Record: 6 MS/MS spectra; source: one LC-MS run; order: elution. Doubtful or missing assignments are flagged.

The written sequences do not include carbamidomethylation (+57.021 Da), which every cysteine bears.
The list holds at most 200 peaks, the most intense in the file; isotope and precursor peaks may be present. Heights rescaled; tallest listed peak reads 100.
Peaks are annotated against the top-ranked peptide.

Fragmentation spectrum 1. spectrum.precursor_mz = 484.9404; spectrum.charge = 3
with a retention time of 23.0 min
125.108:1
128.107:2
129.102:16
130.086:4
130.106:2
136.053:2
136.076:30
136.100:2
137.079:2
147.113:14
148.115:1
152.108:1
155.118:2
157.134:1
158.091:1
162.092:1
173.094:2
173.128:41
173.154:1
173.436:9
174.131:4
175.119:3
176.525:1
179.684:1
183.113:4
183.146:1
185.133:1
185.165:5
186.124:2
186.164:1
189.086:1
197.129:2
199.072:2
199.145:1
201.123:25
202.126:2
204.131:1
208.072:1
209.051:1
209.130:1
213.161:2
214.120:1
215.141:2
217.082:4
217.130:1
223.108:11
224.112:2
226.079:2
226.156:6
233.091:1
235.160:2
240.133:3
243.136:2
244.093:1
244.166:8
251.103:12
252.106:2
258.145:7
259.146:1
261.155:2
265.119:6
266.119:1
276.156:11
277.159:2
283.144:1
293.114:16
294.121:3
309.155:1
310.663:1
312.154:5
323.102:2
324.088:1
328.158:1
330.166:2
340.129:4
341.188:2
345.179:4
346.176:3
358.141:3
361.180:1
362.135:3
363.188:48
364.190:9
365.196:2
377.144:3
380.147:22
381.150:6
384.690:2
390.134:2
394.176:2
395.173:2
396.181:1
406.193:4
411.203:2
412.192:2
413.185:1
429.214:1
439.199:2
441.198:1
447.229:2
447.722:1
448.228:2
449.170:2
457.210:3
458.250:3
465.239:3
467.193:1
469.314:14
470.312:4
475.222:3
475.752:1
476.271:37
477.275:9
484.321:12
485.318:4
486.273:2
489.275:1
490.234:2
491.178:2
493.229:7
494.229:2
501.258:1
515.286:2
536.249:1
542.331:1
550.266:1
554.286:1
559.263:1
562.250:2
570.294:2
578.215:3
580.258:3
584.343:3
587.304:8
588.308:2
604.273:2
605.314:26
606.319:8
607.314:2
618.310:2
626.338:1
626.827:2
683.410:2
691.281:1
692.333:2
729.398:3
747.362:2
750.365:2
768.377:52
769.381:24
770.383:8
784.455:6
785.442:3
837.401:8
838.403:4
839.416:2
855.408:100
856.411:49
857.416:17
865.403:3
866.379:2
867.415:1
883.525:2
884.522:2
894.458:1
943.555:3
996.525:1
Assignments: 129.10 is y1-18 | 130.09 is y1-17 | 130.11 is y1-18 iso1 | 147.11 is y1 | 148.12 is y1 iso1 | 226.08 is b2-18 | 226.16 is y2-18 | 235.16 is y4^2 | 244.09 is b2 | 244.17 is y2 | 340.13 is b3-18 | 358.14 is b3 | 439.20 is b4-18 | 457.21 is b4 | 469.31 is y4 | 570.29 is b5 | 584.34 is y5 | 683.41 is y6 | 784.46 is y7 | 883.53 is y8 | 884.52 is y8 iso1
ID: ENNVIVTVDPKPK
Certainty: probable, 90%
Probably co-isolated: ISYEISEK [z=2] - 201.12 is b2 | 276.16 is y2 | 363.19 is y3 | 364.19 is b3 | 476.27 is y4 | 493.23 is b4 | 605.31 is y5 | 606.32 is b5 | 768.38 is y6 | 855.41 is y7

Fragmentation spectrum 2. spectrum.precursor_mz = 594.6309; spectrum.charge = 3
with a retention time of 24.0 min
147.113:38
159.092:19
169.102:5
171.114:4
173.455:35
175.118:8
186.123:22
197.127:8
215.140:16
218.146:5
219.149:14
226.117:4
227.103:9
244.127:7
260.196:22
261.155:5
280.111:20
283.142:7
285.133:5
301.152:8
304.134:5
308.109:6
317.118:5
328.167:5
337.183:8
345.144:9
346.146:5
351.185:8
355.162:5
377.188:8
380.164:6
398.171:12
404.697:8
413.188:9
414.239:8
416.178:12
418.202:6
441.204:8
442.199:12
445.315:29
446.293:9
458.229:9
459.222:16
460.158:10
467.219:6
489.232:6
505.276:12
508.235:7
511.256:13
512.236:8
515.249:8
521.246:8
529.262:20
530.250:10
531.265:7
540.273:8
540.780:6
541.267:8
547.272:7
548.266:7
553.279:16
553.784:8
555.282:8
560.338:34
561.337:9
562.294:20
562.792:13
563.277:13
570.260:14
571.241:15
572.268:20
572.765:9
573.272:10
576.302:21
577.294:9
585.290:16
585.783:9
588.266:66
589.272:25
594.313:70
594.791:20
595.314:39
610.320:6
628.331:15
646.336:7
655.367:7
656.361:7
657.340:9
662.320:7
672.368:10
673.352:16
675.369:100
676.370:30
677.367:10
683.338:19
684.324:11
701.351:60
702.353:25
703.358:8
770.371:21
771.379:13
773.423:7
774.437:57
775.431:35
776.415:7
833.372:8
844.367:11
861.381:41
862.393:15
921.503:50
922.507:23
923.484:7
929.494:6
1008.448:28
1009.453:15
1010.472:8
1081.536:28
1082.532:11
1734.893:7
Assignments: 147.11 is y1 | 186.12 is GK internal | 226.12 is b2-18 | 227.10 is b2-17 | 244.13 is b2 | 260.20 is y2 | 280.11 is CF-28 internal | 301.15 is DGK internal | 308.11 is CF internal | 345.14 is SQE internal | 416.18 is DDGK internal | 441.20 is b4-18 | 442.20 is b4-17 | 445.32 is y4 | 458.23 is SQEI internal | 459.22 is b4 | 541.27 is y9^2 | 560.34 is y5 | 561.34 is y5 iso1 | 570.26 is b5-18 | 571.24 is b5-17 | 588.27 is b5 | 589.27 is b5 iso1 | 673.35 is a6 | 675.37 is y6 | 676.37 is y6 iso1 | 677.37 is y6 iso2 | 683.34 is b6-18 | 684.32 is b6-17 | 701.35 is b6 | 702.35 is b6 iso1 | 703.36 is b6 iso2 | 774.44 is y7 | 844.37 is b7-17 | 861.38 is b7 | 921.50 is y8 | 922.51 is y8 iso1 | 1008.45 is b8 | 1009.45 is b8 iso1 | 1081.54 is y9 | 1082.53 is y9 iso1
ID: KDSQEICFVDDGKLK
Certainty: secure, 99%

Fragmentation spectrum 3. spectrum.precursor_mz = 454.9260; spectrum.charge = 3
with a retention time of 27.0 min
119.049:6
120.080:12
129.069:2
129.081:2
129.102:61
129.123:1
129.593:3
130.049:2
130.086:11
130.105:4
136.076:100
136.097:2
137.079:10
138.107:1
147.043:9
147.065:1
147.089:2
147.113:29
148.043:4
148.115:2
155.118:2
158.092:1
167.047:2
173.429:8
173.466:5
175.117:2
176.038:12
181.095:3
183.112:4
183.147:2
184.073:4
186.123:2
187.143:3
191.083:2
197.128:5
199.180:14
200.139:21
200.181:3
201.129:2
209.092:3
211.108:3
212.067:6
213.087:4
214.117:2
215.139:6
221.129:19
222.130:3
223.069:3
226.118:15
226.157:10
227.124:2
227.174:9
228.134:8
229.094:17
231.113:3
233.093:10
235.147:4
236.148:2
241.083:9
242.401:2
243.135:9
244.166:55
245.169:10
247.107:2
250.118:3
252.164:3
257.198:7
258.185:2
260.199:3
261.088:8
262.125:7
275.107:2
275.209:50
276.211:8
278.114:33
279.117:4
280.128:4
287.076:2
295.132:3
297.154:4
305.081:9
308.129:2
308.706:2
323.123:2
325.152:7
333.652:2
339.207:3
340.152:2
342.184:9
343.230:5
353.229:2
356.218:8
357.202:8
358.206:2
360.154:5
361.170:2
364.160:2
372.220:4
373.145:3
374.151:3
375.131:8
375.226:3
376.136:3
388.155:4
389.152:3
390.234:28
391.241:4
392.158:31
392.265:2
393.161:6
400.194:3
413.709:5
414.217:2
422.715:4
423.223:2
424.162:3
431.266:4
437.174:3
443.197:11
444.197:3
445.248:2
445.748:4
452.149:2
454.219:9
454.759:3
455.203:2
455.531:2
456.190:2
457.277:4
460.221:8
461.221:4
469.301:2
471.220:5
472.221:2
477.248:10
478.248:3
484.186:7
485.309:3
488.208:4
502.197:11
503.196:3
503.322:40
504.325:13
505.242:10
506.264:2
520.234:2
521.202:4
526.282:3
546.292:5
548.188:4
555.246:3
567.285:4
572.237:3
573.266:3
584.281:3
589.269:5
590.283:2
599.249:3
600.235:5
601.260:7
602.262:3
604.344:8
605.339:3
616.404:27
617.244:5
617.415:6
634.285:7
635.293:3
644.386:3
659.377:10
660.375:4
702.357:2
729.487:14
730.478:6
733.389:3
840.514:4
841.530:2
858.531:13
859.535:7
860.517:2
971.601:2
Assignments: 129.10 is y1-18 | 129.59 is y2-17^2 | 130.09 is y1-17 | 136.08 is imm Y | 137.08 is imm Y iso1 | 138.11 is y2^2 | 147.11 is y1 | 148.12 is y1 iso1 | 199.18 is II-28 internal | 200.14 is NI-28 internal | 215.14 is IE-28 internal | 227.17 is II internal | 228.13 is NI internal | 229.09 is NN internal | 243.14 is IE internal | 250.12 is a2 | 252.16 is y4^2 | 257.20 is y2-18 | 258.19 is y2-17 | 261.09 is b2-17 | 275.21 is y2 | 276.21 is y2 iso1 | 278.11 is b2 | 279.12 is b2 iso1 | 308.71 is y5^2 | 356.22 is IEI internal | 364.16 is a3 | 375.13 is b3-17 | 376.14 is b3-17 iso1 | 390.23 is y3 | 391.24 is y3 iso1 | 392.16 is b3 | 393.16 is b3 iso1 | 469.30 is IEII internal | 471.22 is NNIE internal | 472.22 is NNIE internal iso1 | 477.25 is a4 | 478.25 is a4 iso1 | 485.31 is y4-18 | 503.32 is y4 | 504.33 is y4 iso1 | 505.24 is b4 | 616.40 is y5 | 634.29 is b5 | 635.29 is b5 iso1 | 729.49 is y6 | 840.51 is y7-18 | 858.53 is y7 | 859.54 is y7 iso1
ID: YNNIEIIIDKK
Certainty: secure, 99%

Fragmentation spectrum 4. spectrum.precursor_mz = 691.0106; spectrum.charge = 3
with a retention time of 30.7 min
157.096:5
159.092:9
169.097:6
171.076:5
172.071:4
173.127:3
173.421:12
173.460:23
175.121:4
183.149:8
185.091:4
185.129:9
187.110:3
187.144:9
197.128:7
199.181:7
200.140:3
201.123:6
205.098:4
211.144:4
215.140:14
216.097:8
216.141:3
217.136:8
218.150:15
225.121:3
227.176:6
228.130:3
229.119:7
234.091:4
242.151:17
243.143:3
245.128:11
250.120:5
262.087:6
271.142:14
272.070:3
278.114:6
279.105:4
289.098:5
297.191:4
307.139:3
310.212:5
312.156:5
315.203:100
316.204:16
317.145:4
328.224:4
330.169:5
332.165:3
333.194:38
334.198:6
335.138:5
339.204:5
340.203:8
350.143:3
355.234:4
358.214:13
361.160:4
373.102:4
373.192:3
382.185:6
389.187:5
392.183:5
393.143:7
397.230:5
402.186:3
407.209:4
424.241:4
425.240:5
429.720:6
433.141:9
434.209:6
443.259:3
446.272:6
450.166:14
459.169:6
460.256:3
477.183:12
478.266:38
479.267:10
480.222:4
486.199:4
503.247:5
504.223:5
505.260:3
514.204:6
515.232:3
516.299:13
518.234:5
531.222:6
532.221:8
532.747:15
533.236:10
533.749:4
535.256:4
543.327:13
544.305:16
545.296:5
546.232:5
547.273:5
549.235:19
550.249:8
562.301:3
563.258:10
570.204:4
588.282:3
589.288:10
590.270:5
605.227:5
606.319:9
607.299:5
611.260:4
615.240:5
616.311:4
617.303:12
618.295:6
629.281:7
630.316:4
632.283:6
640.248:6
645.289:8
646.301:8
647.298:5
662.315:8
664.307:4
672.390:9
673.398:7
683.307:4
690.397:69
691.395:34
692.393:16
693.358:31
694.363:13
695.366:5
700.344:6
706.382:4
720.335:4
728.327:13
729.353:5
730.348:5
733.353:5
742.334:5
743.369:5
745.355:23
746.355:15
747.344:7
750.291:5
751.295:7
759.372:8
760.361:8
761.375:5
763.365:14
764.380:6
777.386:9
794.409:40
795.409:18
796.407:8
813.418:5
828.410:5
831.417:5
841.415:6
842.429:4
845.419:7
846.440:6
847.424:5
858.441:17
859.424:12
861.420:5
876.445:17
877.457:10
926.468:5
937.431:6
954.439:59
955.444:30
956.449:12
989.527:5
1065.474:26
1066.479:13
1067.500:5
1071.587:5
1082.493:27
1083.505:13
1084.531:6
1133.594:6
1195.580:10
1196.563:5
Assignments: 157.10 is b2 | 169.10 is PA internal | 172.07 is GN internal | 187.14 is IT-28 internal | 197.13 is IT-18 internal | 199.18 is LL-28 internal | 200.14 is y2-18 | 201.12 is y2-17 | 215.14 is IT internal | 216.10 is SQ internal | 216.14 is IT internal iso1 | 218.15 is y2 | 227.18 is LL internal | 229.12 is DI internal | 234.09 is CT-28 internal | 242.15 is LQ internal | 243.14 is a3 | 250.12 is NY-28 internal | 262.09 is CT internal | 271.14 is b3 | 278.11 is NY internal | 289.10 is QC internal | 297.19 is y3-18 | 310.21 is ITL-18 internal | 312.16 is DIT-18 internal | 315.20 is y3 | 316.20 is y3 iso1 | 317.15 is TSQ internal | 328.22 is ITL internal | 330.17 is DIT internal | 335.14 is GNY internal | 355.23 is LLQ internal | 389.19 is y7-17^2 | 392.18 is YDI internal | 393.14 is NYD internal | 434.21 is b4 | 450.17 is GNYD internal | 460.26 is y4-18 | 478.27 is y4 | 479.27 is y4 iso1 | 531.22 is b5-18 | 532.75 is y9-18^2 | 533.24 is y9-17^2 | 549.24 is b5 | 589.29 is y5-17 | 606.32 is y5 | 645.29 is b6-17 | 662.32 is b6 | 693.36 is y6 | 694.36 is y6 iso1 | 695.37 is y6 iso2 | 745.36 is b7-18 | 746.36 is b7-18 iso1 | 763.37 is b7 | 777.39 is y7-17 | 794.41 is y7 | 795.41 is y7 iso1 | 796.41 is y7 iso2 | 858.44 is b8-18 | 859.42 is b8-17 | 876.45 is b8 | 954.44 is y8 | 955.44 is y8 iso1 | 956.45 is y8 iso2 | 989.53 is b9 | 1065.47 is y9-17 | 1066.48 is y9-17 iso1 | 1082.49 is y9 | 1083.51 is y9 iso1 | 1195.58 is y10
ID: VGNYDITLLQCTSQYPAK
Certainty: secure, 99%

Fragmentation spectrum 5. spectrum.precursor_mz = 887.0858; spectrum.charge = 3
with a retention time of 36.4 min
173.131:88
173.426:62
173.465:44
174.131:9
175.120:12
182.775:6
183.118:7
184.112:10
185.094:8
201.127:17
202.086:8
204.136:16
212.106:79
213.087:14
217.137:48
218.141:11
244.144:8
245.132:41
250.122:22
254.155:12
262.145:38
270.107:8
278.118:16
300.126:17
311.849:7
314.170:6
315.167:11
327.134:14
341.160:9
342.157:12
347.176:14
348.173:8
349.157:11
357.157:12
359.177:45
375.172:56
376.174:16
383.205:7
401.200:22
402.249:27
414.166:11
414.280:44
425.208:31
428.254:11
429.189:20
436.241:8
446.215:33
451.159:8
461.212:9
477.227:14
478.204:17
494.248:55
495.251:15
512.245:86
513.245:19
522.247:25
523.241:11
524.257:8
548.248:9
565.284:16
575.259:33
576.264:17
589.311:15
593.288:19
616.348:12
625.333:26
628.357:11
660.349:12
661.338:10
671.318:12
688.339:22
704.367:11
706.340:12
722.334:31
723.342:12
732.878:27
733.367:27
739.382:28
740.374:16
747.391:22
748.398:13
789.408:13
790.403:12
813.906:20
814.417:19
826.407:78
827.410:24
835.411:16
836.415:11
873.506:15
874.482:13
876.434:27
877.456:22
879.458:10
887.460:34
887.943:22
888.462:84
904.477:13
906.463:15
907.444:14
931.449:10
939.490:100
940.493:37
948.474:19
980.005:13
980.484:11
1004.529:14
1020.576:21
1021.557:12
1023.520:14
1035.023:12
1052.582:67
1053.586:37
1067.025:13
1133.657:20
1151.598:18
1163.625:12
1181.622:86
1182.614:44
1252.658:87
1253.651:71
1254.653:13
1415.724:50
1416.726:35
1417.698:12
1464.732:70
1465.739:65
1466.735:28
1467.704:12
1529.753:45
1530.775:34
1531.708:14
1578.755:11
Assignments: 173.13 is a2 | 175.12 is y1 | 201.13 is b2 | 315.17 is b4 | 402.25 is y3 | 494.25 is y8-17^2 | 616.35 is y5 | 732.88 is y12^2 | 747.39 is y6 | 748.40 is y6 iso1 | 789.41 is y13^2 | 876.43 is y7 | 1004.53 is y8 | 1067.03 is y18^2 | 1151.60 is y9 | 1464.73 is y12 | 1465.74 is y12 iso1 | 1466.74 is y12 iso2
ID: SIGGPDSSFSM[+15.9949]LPSEFKEMVDNIR
Certainty: probable, 90%
Probably co-isolated: FPNYAEILSNISYDK [z=2] - 245.13 is b2 | 359.18 is b3 | 425.21 is y3 | 826.41 is y7 | 835.41 is b7 | 939.49 is y8 | 1181.62 is y10 | 1252.66 is y11 | 1415.72 is y12 | 1529.75 is y13

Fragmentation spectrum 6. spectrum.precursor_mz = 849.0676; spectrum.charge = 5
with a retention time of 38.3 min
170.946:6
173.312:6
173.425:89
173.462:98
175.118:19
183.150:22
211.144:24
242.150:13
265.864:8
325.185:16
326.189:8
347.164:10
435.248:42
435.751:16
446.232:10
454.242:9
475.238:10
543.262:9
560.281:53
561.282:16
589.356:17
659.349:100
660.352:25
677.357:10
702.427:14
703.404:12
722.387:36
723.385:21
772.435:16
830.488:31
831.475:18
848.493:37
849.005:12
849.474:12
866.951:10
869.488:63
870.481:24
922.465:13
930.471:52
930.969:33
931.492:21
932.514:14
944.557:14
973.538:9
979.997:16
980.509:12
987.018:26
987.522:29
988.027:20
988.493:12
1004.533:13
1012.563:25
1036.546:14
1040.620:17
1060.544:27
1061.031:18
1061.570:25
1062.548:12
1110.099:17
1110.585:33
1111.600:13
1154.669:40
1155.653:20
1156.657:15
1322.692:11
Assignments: 175.12 is y1 | 183.15 is LP-28 internal | 211.14 is LP internal | 242.15 is b2 | 325.19 is b3-18 | 347.16 is y3 | 435.25 is y8^2 | 435.75 is y8^2 iso1 | 446.23 is y4 | 543.26 is y5-17 | 560.28 is y5 | 561.28 is y5 iso1 | 659.35 is y6 | 660.35 is y6 iso1 | 702.43 is PLLQHI internal | 722.39 is b6 | 723.39 is b6 iso1 | 772.44 is y7 | 869.49 is y8 | 930.47 is b16^2 | 930.97 is b16^2 iso1 | 932.51 is b8 | 987.02 is b17^2 | 987.52 is b17^2 iso1 | 988.03 is b17^2 iso2 | 1060.54 is b18^2 | 1061.57 is b9 | 1110.10 is b19^2
ID: IQTEHLPIEKLESPDEIFVPLLQHIGAPLNPLVNVGDR
Certainty: uncertain, 45%
Alternatives: IQTEHLPIEKLESPDEIFVPLLQHIGAPLNPIVNVGDR [uncertain, 45%]

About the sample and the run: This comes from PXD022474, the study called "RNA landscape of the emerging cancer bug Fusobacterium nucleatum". Material from Fusobacterium nucleatum subsp. nucleatum ATCC 23726 was analysed. The study maps the RNA landscape of Fusobacterium nucleatum and tests the regulatory sRNA FoxI by proteomics. Total protein or outer membrane fractions were analysed from bacteria carrying an empty vector, a FoxI overexpression plasmid, or a plasmid expressing the mutant FoxI-3C, with a gel region of interest analysed. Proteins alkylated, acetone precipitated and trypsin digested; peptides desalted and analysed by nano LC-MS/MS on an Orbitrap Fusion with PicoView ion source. The sample: strain: ATCC 23726. Digestion protease: trypsin. The spectra come from Orbitrap Fusion, and fragmentation was by HCD.